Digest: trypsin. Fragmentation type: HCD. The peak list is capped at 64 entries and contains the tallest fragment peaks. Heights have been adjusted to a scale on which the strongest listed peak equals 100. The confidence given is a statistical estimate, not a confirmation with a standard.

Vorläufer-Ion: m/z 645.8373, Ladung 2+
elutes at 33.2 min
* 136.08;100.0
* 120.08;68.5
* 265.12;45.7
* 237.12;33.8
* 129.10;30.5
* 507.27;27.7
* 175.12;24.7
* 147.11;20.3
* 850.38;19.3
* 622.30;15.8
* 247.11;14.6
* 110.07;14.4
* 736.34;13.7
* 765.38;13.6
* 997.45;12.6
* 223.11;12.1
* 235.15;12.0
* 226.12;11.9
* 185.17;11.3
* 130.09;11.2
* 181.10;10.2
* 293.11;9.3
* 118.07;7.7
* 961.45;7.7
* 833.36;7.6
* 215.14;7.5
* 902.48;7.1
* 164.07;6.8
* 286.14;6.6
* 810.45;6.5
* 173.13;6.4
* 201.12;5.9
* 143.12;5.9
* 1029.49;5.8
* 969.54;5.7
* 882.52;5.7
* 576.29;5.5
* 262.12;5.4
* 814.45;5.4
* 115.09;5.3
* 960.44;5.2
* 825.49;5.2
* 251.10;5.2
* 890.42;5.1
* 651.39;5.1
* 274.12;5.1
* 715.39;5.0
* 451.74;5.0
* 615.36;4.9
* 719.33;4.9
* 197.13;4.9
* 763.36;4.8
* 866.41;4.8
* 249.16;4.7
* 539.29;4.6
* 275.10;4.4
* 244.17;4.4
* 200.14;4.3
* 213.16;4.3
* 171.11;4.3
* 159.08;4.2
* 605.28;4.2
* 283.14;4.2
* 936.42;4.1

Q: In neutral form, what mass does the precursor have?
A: Result 1289.660 Da; calc: (m/z − 1.00728) × 2.

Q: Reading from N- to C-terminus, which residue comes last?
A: K (lysine).

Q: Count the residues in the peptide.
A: 13 residues in total.

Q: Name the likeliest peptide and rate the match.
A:
1) ASYSGPLSGPLNK, confident, 99%

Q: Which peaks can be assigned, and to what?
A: {"129.10": "y1-H2O", "130.09": "y1-NH3", "136.08": "immonium Y", "147.11": "y1", "159.08": "b2", "615.36": "y6", "763.36": "b8", "825.49": "y8", "882.52": "y9", "969.54": "y10"}

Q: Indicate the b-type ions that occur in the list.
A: b2 and b8.

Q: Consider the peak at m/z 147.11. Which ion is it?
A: Ion y1 is the peak at m/z 147.11: the last residue (K), charge 1+.

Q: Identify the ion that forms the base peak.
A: m/z 136.08 is assigned as immonium Y, that is, the immonium ion of tyrosine.

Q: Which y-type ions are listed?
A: y1, y6, y8, y9 and y10.